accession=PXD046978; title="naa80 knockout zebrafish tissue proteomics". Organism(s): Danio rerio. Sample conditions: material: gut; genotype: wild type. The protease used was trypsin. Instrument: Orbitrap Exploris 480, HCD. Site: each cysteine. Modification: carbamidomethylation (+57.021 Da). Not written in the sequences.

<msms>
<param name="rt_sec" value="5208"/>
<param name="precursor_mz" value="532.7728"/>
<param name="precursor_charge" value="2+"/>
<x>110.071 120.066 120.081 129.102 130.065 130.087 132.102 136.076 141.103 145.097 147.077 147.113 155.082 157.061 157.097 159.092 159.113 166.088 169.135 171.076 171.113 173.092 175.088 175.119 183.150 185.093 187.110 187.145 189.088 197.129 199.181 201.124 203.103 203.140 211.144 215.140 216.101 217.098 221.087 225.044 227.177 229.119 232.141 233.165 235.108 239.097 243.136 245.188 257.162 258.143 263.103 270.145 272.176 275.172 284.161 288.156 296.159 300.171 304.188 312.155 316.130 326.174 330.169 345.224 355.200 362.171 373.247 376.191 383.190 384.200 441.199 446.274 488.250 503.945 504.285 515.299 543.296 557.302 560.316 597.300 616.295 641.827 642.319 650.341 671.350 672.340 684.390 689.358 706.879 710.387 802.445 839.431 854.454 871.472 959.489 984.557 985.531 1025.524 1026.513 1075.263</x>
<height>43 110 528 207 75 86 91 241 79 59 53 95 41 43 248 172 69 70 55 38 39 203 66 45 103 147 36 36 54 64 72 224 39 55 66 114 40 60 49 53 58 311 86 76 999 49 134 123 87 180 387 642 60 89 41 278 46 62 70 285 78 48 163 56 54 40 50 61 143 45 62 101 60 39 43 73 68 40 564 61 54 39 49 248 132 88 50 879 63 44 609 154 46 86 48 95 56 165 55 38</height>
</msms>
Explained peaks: 175.119 is y1 +R | 232.141 is y2 +G | 345.224 is y3 +I | 446.274 is y4 +T | 560.316 is y5 +N | 689.358 is y6 +E | 802.445 is y7 +L | 263.103 is b2 +DF | 376.191 is b3 +L | 543.296 is y5-NH3 | 671.350 is y6-H2O | 235.108 is a2 | 120.081 is immonium F
Sequences that fit: {"DFLENTIGR": "secure"}
Elemental formula: C46H73N13O16
Calculated monoisotopic mass: 1063.5298 Da
Precursor mass error: +1.1 ppm
Explained intensity: 35%
Cleavages seen: 7 of 8
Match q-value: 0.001
Precursor neutral mass: 1063.531 Da
Residues the ladder does not order: D1-F2